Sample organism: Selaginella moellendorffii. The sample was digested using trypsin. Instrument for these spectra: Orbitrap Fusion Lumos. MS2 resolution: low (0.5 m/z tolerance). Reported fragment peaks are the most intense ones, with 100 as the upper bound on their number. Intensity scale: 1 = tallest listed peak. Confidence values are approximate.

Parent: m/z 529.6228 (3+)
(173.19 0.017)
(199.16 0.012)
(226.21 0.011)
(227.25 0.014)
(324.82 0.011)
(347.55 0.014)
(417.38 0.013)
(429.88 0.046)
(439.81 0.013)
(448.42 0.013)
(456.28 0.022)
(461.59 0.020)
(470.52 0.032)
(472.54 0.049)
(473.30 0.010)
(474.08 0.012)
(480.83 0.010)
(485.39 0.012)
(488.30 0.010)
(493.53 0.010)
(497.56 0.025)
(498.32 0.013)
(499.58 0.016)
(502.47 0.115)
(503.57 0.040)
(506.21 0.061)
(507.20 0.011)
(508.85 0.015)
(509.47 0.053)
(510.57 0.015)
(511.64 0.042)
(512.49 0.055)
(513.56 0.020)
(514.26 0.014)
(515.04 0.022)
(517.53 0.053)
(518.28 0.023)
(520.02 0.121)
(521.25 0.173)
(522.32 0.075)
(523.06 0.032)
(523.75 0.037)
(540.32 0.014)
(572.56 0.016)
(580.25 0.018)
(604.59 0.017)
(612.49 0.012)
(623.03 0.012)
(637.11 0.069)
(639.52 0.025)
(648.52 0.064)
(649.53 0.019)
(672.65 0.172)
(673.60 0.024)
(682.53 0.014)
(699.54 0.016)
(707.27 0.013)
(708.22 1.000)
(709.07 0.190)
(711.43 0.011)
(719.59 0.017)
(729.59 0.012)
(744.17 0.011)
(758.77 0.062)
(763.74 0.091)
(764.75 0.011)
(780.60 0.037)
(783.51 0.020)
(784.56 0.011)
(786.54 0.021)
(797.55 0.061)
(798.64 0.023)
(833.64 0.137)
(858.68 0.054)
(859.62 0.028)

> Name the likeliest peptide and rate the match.
1. ATAANDGKPLPLYQK (confidence 99%)

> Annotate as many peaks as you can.
858.68: y7, 429.88: y7^2, 637.11: y11^2, 672.65: y12^2 +A, 708.22: y13^2 +A, 470.52: b10^2, 859.62: y7+i

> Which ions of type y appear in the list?
y7, y11, y12 and y13.

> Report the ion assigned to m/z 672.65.
That peak, m/z 672.65, is y12^2: the last 12 residues (ANDGKPLPLYQK), charge 2+.

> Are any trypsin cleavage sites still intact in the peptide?
No.

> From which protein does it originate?
Uncharacterized protein (SELMODRAFT_130994, D8T394), residues 94 to 108; it is shared, with other genes numbering 1.